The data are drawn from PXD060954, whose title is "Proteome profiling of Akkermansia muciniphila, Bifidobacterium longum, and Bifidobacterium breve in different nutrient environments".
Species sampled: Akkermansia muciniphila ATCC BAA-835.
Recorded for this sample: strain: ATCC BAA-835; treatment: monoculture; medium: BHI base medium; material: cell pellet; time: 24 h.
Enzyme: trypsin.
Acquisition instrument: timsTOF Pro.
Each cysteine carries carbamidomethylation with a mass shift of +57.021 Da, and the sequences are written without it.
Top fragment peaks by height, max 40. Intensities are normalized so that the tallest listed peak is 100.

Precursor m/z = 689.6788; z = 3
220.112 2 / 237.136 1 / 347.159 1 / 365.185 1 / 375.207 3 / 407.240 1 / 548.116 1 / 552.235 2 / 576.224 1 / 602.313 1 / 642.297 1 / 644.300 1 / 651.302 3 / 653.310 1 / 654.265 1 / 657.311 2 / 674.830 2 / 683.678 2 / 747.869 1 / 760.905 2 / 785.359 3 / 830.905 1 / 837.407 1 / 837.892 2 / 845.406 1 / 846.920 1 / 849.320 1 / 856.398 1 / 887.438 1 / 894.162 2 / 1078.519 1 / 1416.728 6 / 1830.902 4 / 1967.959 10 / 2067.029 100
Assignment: VHGLEDIPFREEAAQPMK, 0.90
Molecular formula: C91H143N25O28S; Calculated monoisotopic mass: 2066.0255 Da; Precursor mass error: -5.3 ppm; Cleavages seen: 6 of 17; Protein: Putative glucose-6-phosphate 1-epimerase (Amuc_1261, B2URK1); Precursor neutral mass: 2066.015 Da
Annotation:
ion	m/z
b2+	237.136
y3+	375.207
b4+	407.240
b6+	651.302
parent-H2O+++	683.678
y14++	830.905
b15++	846.920
y15++	887.438
y12+	1416.728
y16+	1830.902
y17+	1967.959
parent+	2067.029